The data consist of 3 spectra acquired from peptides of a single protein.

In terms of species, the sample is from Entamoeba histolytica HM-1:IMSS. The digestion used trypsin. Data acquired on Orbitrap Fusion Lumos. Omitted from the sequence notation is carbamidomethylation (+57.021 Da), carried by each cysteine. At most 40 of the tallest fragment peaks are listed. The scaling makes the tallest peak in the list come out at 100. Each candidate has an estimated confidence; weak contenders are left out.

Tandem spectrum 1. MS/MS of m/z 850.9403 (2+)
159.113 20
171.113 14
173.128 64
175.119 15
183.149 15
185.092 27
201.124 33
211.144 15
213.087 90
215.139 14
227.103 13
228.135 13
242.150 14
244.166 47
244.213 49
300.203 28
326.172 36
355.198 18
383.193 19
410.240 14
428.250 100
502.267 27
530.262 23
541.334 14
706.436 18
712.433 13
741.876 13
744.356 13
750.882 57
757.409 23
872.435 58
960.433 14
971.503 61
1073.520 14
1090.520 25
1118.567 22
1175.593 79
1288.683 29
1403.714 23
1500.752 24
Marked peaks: 244.166 is y2 +PK | 428.250 is y4 +PS | 541.334 is y5 +I | 757.409 is y7 +SE | 872.435 is y8 +D | 971.503 is y9 +V | 1118.567 is y10 +F | 1175.593 is y11 +G | 1288.683 is y12 +L | 1403.714 is y13 +D | 1500.752 is y14 +P | 750.882 is y14^2+ | 201.124 is b2 +SI | 410.240 is y4-18 | 741.876 is y14-18^2+ | 173.128 is a2 | 171.113 is internal LG | 183.149 is internal IP-28 | 185.092 is internal PS | 211.144 is internal IP | 213.087 is internal PD | 326.172 is internal IPD | 383.193 is internal PDLG | 530.262 is internal PDLGF
Putative peptide: SIPDLGFVDSEIPSPK
Probability correct: 0.99
Other contenders: none close

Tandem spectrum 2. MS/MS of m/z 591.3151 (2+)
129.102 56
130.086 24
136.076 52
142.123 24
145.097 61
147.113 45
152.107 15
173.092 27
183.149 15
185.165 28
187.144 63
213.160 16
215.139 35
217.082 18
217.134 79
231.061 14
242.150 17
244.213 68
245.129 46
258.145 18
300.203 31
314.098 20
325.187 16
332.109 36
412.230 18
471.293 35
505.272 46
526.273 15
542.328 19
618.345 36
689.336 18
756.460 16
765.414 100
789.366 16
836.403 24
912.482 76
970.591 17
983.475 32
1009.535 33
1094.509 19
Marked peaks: 147.113 is y1 +K | 618.345 is y5 | 765.414 is y6 +F | 912.482 is y7 +F | 1009.535 is y8 +P | 505.272 is y8^2+ | 173.092 is b2 +TA | 129.102 is y1-18 | 130.086 is y1-17 | 258.145 is y2-18 | 145.097 is a2 | 242.150 is a3
Putative peptide: TAPFFTLQEK
Probability correct: 0.99
Other contenders: none close
Looks chimeric with: LTDDTLQFFYNHQK (3+, m/z 590.62): 215.139 is b2 | 412.230 is y3 | 526.273 is y4 | 689.336 is y5 | 836.403 is y6 | 983.475 is y7

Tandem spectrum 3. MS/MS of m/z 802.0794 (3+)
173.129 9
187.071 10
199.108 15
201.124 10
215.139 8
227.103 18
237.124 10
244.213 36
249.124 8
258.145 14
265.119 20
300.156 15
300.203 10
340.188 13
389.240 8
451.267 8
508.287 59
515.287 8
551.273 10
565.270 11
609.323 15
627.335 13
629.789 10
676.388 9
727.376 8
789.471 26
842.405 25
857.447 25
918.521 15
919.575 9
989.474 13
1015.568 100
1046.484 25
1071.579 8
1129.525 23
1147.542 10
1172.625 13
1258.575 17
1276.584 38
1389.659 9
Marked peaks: 389.240 is y3 +IEK | 676.388 is y6 +SSI | 789.471 is y7 +L | 918.521 is y8 +E | 1015.568 is y9 +P | 508.287 is y9^2+ | 201.124 is b2 +SL | 451.267 is b4 +LH | 727.376 is b6 +FE | 842.405 is b7 +D | 989.474 is b8 +F | 1147.542 is b10 +GT | 1276.584 is b11 +E | 1389.659 is b12 +I | 258.145 is y2-18 | 1129.525 is b10-18 | 565.270 is b10-18^2+ | 1258.575 is b11-18 | 629.789 is b11-18^2+ | 173.129 is a2 | 199.108 is internal PE-28 | 227.103 is internal PE | 340.188 is internal EIP | 627.335 is internal PELSSI
Putative peptide: SLLHFEDFGTEIPELSSIIEK
Probability correct: 0.99
Other contenders: none close

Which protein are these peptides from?
non-specific serine/threonine protein kinase (EHI_044190, C4M791).

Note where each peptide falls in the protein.
TAPFFTLQEK (116-125), SIPDLGFVDSEIPSPK (878-893), SLLHFEDFGTEIPELSSIIEK (1128-1148).

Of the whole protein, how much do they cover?
47 of the 1301 residues, or 4%.